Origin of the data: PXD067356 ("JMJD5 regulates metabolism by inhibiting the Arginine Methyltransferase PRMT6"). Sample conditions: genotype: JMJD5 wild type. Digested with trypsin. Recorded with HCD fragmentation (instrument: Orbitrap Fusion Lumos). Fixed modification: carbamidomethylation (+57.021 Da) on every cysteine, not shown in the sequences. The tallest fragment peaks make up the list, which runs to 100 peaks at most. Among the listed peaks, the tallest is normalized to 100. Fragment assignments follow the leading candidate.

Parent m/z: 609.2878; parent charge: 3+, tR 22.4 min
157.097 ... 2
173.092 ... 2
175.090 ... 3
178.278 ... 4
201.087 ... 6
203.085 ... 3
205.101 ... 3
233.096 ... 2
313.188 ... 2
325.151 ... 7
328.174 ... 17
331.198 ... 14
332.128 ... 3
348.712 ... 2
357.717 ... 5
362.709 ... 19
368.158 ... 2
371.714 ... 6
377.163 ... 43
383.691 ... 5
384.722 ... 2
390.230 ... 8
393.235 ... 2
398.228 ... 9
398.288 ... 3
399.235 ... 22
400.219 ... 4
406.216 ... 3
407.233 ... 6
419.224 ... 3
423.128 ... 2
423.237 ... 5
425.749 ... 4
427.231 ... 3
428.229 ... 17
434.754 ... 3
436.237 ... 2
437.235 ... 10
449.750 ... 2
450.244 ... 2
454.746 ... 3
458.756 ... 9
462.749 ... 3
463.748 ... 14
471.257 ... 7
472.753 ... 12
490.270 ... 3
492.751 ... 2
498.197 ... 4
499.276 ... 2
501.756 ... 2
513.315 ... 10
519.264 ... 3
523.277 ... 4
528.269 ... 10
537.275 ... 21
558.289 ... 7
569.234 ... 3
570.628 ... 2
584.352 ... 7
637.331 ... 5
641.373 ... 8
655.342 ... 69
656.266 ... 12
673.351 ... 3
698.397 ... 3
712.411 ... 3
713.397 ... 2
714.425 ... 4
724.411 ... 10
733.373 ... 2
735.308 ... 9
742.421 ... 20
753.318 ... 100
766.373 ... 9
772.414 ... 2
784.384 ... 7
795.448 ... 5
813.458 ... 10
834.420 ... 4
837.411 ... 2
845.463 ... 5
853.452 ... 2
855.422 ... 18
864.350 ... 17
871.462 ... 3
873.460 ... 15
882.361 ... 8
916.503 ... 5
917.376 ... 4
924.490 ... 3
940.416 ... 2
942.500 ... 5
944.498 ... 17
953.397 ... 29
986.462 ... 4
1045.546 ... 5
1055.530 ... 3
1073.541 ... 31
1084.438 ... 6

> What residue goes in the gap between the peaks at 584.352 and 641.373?
For a gap of 57.021, the match is glycine (G), with residue mass 57.021.

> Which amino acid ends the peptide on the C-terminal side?
That is lysine (K).

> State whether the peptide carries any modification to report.
Yes, this peptide carries phosphorylation on S14.

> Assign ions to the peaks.
331.198 → y3 +PSK
498.197 → y4 +S[+79.9663]
569.234 → y5 +A
656.266 → y6 +S
753.318 → y7 +P
377.163 → y7^2
882.361 → y8 +E
953.397 → y9 +A
1084.438 → y10 +M
398.288 → b3 +RKI
513.315 → b4 +D
584.352 → b5 +A
641.373 → b6 +G
742.421 → b7 +T
371.714 → b7^2
873.460 → b8 +M
437.235 → b8^2
944.498 → b9 +A
472.753 → b9^2
1073.541 → b10 +E
537.275 → b10^2
313.188 → y3-H2O
157.097 → y3-H2O^2
400.219 → y4-H3PO4
471.257 → y5-H3PO4
558.289 → y6-H3PO4
655.342 → y7-H3PO4
735.308 → y7-H2O
328.174 → y7-H3PO4^2
368.158 → y7-H2O^2
784.384 → y8-H3PO4
864.350 → y8-H2O
855.422 → y9-H3PO4
986.462 → y10-H3PO4
724.411 → b7-H2O
362.709 → b7-H2O^2
428.229 → b8-H2O^2
463.748 → b9-H2O^2
1055.530 → b10-H2O
528.269 → b10-H2O^2
714.425 → a7
845.463 → a8
916.503 → a9
1045.546 → a10
173.092 → int. AE-CO
175.090 → int. MA-CO
201.087 → int. AE
203.085 → int. MA
205.101 → int. TM-CO
233.096 → int. TM
332.128 → int. MAE
423.128 → int. PSAS[+79.9663]

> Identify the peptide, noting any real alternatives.
RKIDAGTMAEPSAS[+79.9663]PSK
Estimated confidence: probable, 90%
Competing matches: RKIDAGTMAEPSASPS[+79.9663]K (unlikely, 5%)
The doubt is over which residue is modified.

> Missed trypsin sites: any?
Yes; the enzyme missed 2, after R1 and K2.

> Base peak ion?
m/z 753.318 represents y7, namely the last 7 residues (PSASPSK), charge 1+.

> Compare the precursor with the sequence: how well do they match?
With a calculated m/z of 609.2886, the error comes to -1.4 ppm.